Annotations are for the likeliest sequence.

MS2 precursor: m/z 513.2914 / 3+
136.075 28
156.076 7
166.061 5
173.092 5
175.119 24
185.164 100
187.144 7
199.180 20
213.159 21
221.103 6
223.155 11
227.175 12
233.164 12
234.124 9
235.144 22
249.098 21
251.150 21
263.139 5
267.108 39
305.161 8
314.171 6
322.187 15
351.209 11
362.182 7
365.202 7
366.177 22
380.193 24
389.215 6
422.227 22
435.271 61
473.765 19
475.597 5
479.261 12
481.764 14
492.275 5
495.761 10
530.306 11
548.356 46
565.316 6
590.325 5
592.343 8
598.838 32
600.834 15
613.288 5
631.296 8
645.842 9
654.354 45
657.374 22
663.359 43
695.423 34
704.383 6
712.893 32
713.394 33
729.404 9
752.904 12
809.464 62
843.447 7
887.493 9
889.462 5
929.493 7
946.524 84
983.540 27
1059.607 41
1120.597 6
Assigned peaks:
* 175.119 = y1
* 322.187 = y2
* 435.271 = y3
* 548.356 = y4
* 695.423 = y5
* 809.464 = y6
* 946.524 = y7
* 473.765 = y7++
* 1059.607 = y8
* 530.306 = y8++
* 598.838 = y9++
* 663.359 = y10++
* 712.893 = y11++
* 475.597 = y11+++
* 213.159 = b2
* 479.261 = b4
* 592.343 = b5
* 729.404 = b6
* 365.202 = b6++
* 843.447 = b7
* 422.227 = b7++
* 495.761 = b8++
* 305.161 = y2-NH3
* 929.493 = y7-NH3
* 590.325 = y9-NH3++
* 654.354 = y10-H2O++
* 704.383 = y11-NH3++
* 185.164 = a2
* 199.180 = int IL-CO
* 223.155 = int HL-CO
* 227.175 = int IL
* 249.098 = int EH-H2O
* 251.150 = int HL
* 267.108 = int EH
* 362.182 = int EHL-H2O
* 366.177 = int VEH
* 380.193 = int EHL
* 713.394 = y11++ 13C
Proposed peptide: LVEHLHNFILFR, almost certain
Calculated mass: 1536.8565 Da | Precursor error: -2.7 ppm | Share of listed intensity explained: 78% | Cleavages seen: 11 of 11 | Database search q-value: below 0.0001 | Organism: Homo sapiens

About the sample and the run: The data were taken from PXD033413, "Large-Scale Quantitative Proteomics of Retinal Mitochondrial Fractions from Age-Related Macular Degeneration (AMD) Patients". Derived from Homo sapiens. Recorded for this sample: material: retinal pigment epithelium, organelle-enriched fraction; clinical group: early AMD (Minnesota Grading System stage 2). Enzymatic digestion was performed using trypsin. The experiment used Orbitrap Fusion Lumos as its mass spectrometer.